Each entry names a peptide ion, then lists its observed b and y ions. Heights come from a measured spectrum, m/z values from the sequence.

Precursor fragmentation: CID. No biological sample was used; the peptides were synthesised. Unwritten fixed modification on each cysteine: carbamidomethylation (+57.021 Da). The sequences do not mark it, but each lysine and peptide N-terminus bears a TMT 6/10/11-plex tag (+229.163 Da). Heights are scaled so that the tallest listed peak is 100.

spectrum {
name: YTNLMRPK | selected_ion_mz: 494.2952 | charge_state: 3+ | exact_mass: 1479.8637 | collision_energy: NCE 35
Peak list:
[237.168, 8] y2 2+
[315.218, 2] y3 2+
[376.276, 14] y1
[380.739, 4] y4 2+
[393.234, 8] b1
[437.281, 4] y5 2+
[473.328, 100] y2
[504.779, 20] b6 2+
[544.826, 12] y7 2+
[553.305, 4] b7 2+
[608.324, 24] b3
[721.408, 32] b4
[852.449, 8] b5
}

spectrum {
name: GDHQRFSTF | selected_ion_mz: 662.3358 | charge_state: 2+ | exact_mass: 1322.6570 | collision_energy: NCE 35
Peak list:
[267.134, 2] y2
[287.192, 4] b1
[329.171, 1] y5 2+
[334.172, 3] b4 2+
[402.219, 86] b2
[412.222, 11] b5 2+
[461.730, 1] y7 2+
[485.756, 3] b6 2+
[501.234, 2] y4
[529.272, 6] b7 2+
[539.278, 10] b3
[579.796, 22] b8 2+
[657.336, 1] y5
[667.336, 2] b4
[785.394, 5] y6
[823.437, 1] b5
[922.453, 100] y7
[1037.480, 2] y8
[1057.538, 1] b7
}

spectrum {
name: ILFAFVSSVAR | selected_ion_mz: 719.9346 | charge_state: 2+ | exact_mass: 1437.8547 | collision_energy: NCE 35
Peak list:
[246.156, 1] y2
[343.254, 53] b1
[345.224, 4] y3
[432.257, 6] y4
[456.338, 39] b2
[519.289, 12] y5
[548.811, 1] y10 2+
[603.407, 36] b3
[618.357, 16] y6
[674.444, 43] b4
[765.425, 27] y7
[821.512, 45] b5
[836.462, 44] y8
[920.581, 24] b6
[983.531, 74] y9
[1007.613, 15] b7
[1094.645, 8] b8
[1096.615, 100] y10
[1193.713, 3] b9
[1264.750, 11] b10
}

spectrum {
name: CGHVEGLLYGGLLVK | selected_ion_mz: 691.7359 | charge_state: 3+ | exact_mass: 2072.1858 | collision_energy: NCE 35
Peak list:
[351.260, 1] y4 2+
[376.276, 42] y1
[406.700, 2] b5 2+
[408.281, 1] y6 2+
[435.210, 3] b6 2+
[447.222, 1] b2
[475.344, 46] y2
[489.813, 8] y7 2+
[491.753, 12] b7 2+
[546.355, 2] y8 2+
[548.295, 18] b8 2+
[584.281, 4] b3
[588.428, 23] y3
[602.897, 5] y9 2+
[629.826, 21] b9 2+
[658.337, 20] b10 2+
[683.350, 5] b4
[701.512, 4] y4
[743.390, 39] b12 2+
[745.463, 2] y12 2+
[758.534, 7] y5
[799.932, 100] b13 2+
[812.392, 2] b5
[813.993, 2] y13 2+
[815.555, 16] y6
[849.466, 40] b14 2+
[869.414, 8] b6
[978.619, 6] y7
[982.498, 2] b7
[1091.703, 1] y8
[1095.582, 3] b8
}

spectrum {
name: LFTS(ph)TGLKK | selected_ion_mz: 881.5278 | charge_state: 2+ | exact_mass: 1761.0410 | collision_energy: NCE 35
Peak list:
[343.254, 10] b1
[376.276, 100] y1
[490.323, 14] b2
[502.847, 3] y5 2+
[586.346, 30] y6 2+
[591.370, 15] b3
[636.870, 4] y7 2+
[693.894, 25] b8 2+
[710.404, 9] y8 2+
[733.534, 23] y2
[758.369, 2] b4
[846.618, 7] y3
[859.416, 28] b5
[903.639, 20] y4
[916.438, 3] b6
[1004.687, 42] y5
[1029.522, 8] b7
[1171.685, 3] y6
[1272.733, 3] y7
[1386.780, 12] b8
[1419.801, 5] y8
}

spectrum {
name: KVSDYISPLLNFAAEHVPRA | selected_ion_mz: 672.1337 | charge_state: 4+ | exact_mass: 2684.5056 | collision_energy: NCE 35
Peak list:
[193.784, 1] y5 3+
[246.156, 4] y2
[290.172, 12] y5 2+
[294.218, 1] b1 2+
[333.179, 3] y9 3+
[343.209, 26] y3
[343.752, 4] b2 2+
[371.193, 1] y10 3+
[387.268, 8] b3 2+
[390.212, 7] y7 2+
[408.888, 10] y11 3+
[425.730, 2] y8 2+
[442.277, 22] y4
[444.781, 29] b4 2+
[446.582, 1] y12 3+
[499.264, 14] y9 2+
[507.944, 8] y14 3+
[526.313, 17] b5 2+
[556.286, 11] y10 2+
[579.336, 44] y5
[582.855, 45] b6 2+
[587.428, 7] b1
[599.993, 11] y16 3+
[612.828, 70] y11 2+
[626.371, 43] b7 2+
[638.335, 8] y17 3+
[674.897, 4] b8 2+
[708.379, 22] y6
[717.896, 13] y13 2+
[731.440, 58] b9 2+
[748.753, 46] b16 3+
[761.412, 5] y14 2+
[773.529, 2] b3
[779.416, 48] y7
[781.775, 49] b17 3+
[787.982, 65] b10 2+
[814.126, 6] b18 3+
[817.954, 4] y15 2+
[845.003, 100] b11 2+
[850.453, 33] y8
[888.555, 6] b4
[918.537, 11] b12 2+
[954.056, 13] b13 2+
[997.521, 11] y9
[1050.050, 2] y19 2+
[1054.096, 5] b15 2+
[1111.564, 9] y10
[1122.625, 1] b16 2+
[1164.703, 1] b6
[1224.648, 3] y11
[1251.735, 4] b7
}

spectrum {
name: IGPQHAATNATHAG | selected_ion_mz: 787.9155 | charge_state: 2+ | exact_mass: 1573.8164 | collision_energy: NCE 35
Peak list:
[284.135, 8] y3
[343.254, 4] b1
[385.183, 3] y4
[400.276, 5] b2
[452.764, 3] b7 2+
[456.220, 4] y5
[475.726, 1] y10 2+
[497.328, 1] b3
[503.288, 5] b8 2+
[539.755, 2] y11 2+
[560.309, 7] b9 2+
[570.263, 6] y6
[588.281, 2] y12 2+
[595.828, 26] b10 2+
[616.792, 8] y13 2+
[625.387, 13] b4
[646.351, 18] b11 2+
[671.311, 12] y7
[714.881, 58] b12 2+
[742.348, 24] y8
[750.399, 100] b13 2+
[762.446, 13] b5
[813.385, 5] y9
[833.483, 10] b6
[904.520, 10] b7
[950.444, 4] y10
[1005.568, 7] b8
[1119.611, 10] b9
[1175.555, 2] y12
[1190.648, 16] b10
[1232.577, 12] y13
[1291.696, 17] b11
}

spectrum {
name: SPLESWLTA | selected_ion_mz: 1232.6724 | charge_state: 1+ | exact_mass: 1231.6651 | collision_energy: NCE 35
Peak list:
[527.339, 7] b3
[656.382, 31] b4
[743.414, 28] b5
[916.477, 12] y8
[929.493, 59] b6
[1042.577, 100] b7
[1143.625, 60] b8
}

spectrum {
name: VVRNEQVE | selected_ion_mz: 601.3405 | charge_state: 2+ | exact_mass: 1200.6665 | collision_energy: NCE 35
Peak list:
[247.129, 5] y2
[329.239, 10] b1
[349.729, 7] b4 2+
[375.187, 1] y3
[414.250, 58] b5 2+
[428.307, 14] b2
[478.280, 100] b6 2+
[527.814, 91] b7 2+
[584.408, 26] b3
[698.451, 2] b4
[774.374, 5] y6
[827.494, 7] b5
[873.442, 17] y7
[955.552, 13] b6
[1054.621, 3] b7
}

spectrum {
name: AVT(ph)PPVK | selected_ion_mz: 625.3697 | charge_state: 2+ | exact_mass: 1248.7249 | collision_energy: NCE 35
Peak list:
[301.207, 2] b1
[376.276, 4] y1
[400.276, 2] b2
[572.397, 2] y3
[581.290, 8] b3
[669.450, 100] y4
[874.464, 2] b6
}

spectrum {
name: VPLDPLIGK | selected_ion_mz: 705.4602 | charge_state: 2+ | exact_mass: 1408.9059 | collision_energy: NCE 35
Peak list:
[329.239, 31] b1
[330.236, 1] y4 2+
[376.276, 2] y1
[433.297, 12] y2
[539.375, 2] b3
[541.345, 4] y8 2+
[546.381, 5] y3
[654.402, 79] b4
[756.518, 100] y5
[864.539, 2] b6
[871.545, 4] y6
[977.623, 4] b7
[1081.682, 70] y8
}